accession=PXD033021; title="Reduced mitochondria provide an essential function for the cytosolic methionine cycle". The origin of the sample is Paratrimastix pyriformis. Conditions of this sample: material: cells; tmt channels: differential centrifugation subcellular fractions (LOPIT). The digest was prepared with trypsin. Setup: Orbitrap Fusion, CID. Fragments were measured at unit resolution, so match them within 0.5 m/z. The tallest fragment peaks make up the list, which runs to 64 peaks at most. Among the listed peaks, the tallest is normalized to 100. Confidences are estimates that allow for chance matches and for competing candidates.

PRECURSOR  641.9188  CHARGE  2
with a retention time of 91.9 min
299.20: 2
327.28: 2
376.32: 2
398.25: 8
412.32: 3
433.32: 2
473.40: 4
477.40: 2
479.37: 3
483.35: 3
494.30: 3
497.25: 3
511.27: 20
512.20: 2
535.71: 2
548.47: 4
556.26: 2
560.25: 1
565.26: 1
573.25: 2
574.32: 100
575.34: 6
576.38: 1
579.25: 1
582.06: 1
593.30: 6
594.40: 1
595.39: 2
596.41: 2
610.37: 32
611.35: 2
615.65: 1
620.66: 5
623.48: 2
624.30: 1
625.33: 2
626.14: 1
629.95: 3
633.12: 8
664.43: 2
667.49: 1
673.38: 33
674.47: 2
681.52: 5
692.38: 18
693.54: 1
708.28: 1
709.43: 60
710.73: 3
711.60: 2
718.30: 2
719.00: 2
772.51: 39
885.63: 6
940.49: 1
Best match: LVNAIVVPTK[TMT6plex]
Est. probability: 0.99
Elemental formula: C57[13C]4H108N13[15N]O15
Calculated monoisotopic mass: 1281.8223 Da
Intensity explained: 83%
Cleavages seen: 4 of 9
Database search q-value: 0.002
Species: Paratrimastix pyriformis
Precursor neutral mass: 1281.823 Da
Residues the ladder does not order: L1-A4, P8-K10
Peak identities: y3 at 574.32, y4 at 673.38, y5 at 772.51, y6 at 885.63, b4 at 398.25, b5 at 511.27, b6 at 610.37, b7 at 709.43, y3-H2O at 556.26, b5-NH3 at 494.30, b6-NH3 at 593.30, b7-NH3 at 692.38, a3 at 299.20, a5 at 483.35, a7 at 681.52, b5 isotope at 512.20, y3 isotope at 575.34, b6-NH3 isotope at 594.40, b6 isotope at 611.35, y4 isotope at 674.47, b7-NH3 isotope at 693.54